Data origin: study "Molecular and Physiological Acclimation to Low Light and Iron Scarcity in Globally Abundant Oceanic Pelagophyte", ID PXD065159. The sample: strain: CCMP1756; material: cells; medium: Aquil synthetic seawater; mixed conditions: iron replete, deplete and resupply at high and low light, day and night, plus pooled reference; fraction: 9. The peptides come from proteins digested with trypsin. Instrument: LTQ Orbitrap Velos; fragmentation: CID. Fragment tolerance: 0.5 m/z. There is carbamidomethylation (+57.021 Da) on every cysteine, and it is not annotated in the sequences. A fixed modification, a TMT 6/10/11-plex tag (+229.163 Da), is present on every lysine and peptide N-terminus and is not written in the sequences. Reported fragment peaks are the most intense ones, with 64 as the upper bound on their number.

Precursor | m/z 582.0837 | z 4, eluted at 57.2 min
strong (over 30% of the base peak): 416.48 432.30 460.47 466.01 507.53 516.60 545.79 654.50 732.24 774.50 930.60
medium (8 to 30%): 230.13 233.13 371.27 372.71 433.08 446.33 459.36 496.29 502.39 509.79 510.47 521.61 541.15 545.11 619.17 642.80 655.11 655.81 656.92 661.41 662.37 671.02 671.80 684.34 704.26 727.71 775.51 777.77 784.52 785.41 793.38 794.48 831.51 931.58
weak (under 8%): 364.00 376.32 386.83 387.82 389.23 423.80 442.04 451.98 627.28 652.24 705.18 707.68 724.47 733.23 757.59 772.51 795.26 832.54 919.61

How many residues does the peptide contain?
The peptide has 16 residues.

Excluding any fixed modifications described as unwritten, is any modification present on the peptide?
No, none to report.

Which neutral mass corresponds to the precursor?
Take the m/z, subtract 1.00728, multiply what remains by 4, and you get 2324.306 Da.

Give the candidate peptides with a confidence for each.
RDASLFVFAPESPFRK
Reliability: firm
Lower-ranked matches: none close

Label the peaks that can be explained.
376.32 (y(1)), 432.30 (y(5)^2+), 387.82 (y(8)^3+), 654.50 (y(9)^2+), 704.26 (y(10)^2+), 777.77 (y(11)^2+), 772.51 (b(5)), 386.83 (b(5)^2+), 919.61 (b(6)), 460.47 (b(6)^2+), 509.79 (b(7)^2+), 619.17 (b(9)^2+), 732.24 (b(11)^2+), 661.41 (y(3)-H2O), 662.37 (y(3)-H2O M+1)

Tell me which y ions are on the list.
y1, y5, y8, y9, y10 and y11.

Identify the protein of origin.
Ion transport domain-containing protein (PECAL_1P16130, A0A8J2S5I1), residues 971 to 986 (other genes whose proteins hold it: 1).